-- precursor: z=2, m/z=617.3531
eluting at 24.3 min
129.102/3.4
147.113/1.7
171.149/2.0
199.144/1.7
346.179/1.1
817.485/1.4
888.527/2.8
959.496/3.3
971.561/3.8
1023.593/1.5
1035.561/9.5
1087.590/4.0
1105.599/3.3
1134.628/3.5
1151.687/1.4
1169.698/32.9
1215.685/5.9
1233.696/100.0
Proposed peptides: {"VVM[+15.9949]AADRSLKK": "firm"}
PTMs: oxidation on M3 | Elemental formula: C52H96N16O16S | Mass error: +0.4 ppm | Backbone bonds with an ion: 6 of 10 | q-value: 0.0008
Matched peaks:
129.102/3.4 y1-H2O
147.113/1.7 y1
171.149/2.0 a2
199.144/1.7 b2
346.179/1.1 b3
817.485/1.4 y7
888.527/2.8 y8
959.496/3.3 b9
971.561/3.8 y9-CH4SO
1023.593/1.5 b10-CH4SO
1035.561/9.5 y9
1087.590/4.0 b10
1105.599/3.3 ?
1134.628/3.5 y10
1151.687/1.4 ?
1169.698/32.9 ?
1215.685/5.9 ?
1233.696/100.0 precursor

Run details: The specimen is from Homo sapiens. Digestion enzyme: none used. The data come from Orbitrap Fusion Lumos.